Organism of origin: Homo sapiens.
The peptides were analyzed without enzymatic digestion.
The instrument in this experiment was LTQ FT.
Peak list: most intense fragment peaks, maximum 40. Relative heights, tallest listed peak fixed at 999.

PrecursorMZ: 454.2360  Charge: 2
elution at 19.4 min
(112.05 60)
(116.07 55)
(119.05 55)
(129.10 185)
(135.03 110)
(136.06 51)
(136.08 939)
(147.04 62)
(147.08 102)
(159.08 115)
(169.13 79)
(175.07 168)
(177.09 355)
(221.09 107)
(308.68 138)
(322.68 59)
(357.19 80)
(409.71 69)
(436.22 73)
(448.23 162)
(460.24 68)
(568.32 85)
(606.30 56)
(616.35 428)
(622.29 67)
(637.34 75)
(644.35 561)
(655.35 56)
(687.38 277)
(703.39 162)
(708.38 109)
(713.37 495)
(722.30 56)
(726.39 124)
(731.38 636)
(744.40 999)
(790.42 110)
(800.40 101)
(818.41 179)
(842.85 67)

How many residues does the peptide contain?
Number of residues: 9.

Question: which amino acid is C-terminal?
A, alanine.

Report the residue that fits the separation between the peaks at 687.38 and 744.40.
A difference of 57.02 is observed; it matches glycine (G), residue mass 57.02.

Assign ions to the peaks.
136.08 = immonium Y, 147.08 = int SS-CO, 159.08 = y2-H2O+, 175.07 = int SS, 177.09 = y2+, 221.09 = b2+, 322.68 = b6++, 357.19 = b7-H2O++, 409.71 = b8++, 448.23 = b4+, 460.24 = y5+, 616.35 = a6+, 644.35 = b6+, 687.38 = y7+, 703.39 = a7+, 713.37 = b7-H2O+, 726.39 = y8-H2O+, 731.38 = b7+, 744.40 = y8+, 790.42 = a8+, 800.40 = b8-H2O+, 818.41 = b8+

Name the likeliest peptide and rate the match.
YGARPVSSA, 99%

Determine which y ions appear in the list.
y2, y5, y7 and y8.

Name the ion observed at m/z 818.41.
The ion b8+ gives the peak at m/z 818.41; it corresponds to the first 8 residues (YGARPVSS), charge 1+.

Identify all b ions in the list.
b2, b4, b6, b7 and b8.

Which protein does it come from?
Keratin, type I cytoskeletal 18 (KRT18, P05783), residues 24 to 32.